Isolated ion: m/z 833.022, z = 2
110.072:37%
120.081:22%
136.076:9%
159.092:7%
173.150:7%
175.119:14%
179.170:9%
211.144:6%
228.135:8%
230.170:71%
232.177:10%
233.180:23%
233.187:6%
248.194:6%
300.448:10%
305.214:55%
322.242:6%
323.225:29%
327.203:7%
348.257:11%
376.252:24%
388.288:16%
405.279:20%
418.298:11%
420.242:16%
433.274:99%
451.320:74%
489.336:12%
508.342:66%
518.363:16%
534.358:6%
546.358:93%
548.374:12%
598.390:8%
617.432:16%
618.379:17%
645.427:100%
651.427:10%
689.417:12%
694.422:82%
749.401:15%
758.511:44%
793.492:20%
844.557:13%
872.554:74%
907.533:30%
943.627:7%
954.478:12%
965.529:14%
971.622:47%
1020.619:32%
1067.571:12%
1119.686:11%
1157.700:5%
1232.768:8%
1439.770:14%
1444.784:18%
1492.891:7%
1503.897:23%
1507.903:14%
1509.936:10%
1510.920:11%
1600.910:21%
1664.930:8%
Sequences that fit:
1. (+304.21)-QLVLNVWGK(+304.21) - near certain
Elemental formula: C66[13C]14H131N15[15N]4O18; Matched intensity: 61%; Bonds covered: 8 of 8; Source protein: Myoglobin (MB, P02144); Position in protein: 9-17; Neutral mass: 1664.029 Da; Termini: one end was not made by the enzyme; Residues whose order the peaks leave open: none
Assigned peaks: 451.320 is y1, 508.342 is y2, 694.422 is y3, 793.492 is y4, 907.533 is y5, 1020.619 is y6, 1119.686 is y7, 1232.768 is y8, 433.274 is b1, 546.358 is b2, 645.427 is b3, 758.511 is b4, 872.554 is b5, 971.622 is b6, 1157.700 is b7, 405.279 is a1, 518.363 is a2, 617.432 is a3, 844.557 is a5, 943.627 is a6, 228.135 is int LN, 327.203 is int VLN, 159.092 is imm W, 305.214 is tag ion

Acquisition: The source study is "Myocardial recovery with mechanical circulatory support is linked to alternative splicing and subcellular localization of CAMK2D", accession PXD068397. The sample derives from Homo sapiens. Digested with trypsin. The mass spectrometer was Q Exactive HF-X. Fragment m/z values are singly charged equivalents where a charge could be assigned, and as recorded otherwise.